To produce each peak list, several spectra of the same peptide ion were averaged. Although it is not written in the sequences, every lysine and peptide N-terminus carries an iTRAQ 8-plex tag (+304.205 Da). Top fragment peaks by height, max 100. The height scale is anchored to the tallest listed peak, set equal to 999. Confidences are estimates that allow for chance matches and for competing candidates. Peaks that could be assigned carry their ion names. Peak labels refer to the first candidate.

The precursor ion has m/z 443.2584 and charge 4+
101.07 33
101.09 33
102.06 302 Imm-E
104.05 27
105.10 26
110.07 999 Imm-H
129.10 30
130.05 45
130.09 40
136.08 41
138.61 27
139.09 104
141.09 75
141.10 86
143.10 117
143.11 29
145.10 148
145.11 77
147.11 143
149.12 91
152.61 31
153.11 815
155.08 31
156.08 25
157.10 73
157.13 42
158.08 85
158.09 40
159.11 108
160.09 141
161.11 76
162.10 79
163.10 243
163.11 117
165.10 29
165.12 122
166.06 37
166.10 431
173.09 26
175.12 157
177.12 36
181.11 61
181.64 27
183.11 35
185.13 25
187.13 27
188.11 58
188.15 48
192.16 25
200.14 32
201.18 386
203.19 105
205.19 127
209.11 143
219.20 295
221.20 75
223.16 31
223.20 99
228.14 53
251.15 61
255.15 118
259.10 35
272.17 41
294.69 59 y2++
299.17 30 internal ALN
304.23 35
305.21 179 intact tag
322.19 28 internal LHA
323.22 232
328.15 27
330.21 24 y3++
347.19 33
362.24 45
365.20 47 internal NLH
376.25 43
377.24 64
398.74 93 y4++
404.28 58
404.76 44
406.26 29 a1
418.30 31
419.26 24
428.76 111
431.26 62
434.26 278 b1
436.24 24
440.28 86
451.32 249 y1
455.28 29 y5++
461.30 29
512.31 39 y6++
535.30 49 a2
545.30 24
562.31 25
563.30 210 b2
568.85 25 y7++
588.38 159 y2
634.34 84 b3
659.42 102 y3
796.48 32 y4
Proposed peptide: EEALNLHAHK, 99%
PTMs: only the fixed ones; Protein: HTH-type transcriptional regulator GadX (gadX, P37639)

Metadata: The biological material was derived from Escherichia coli. Precursors were fragmented using HCD.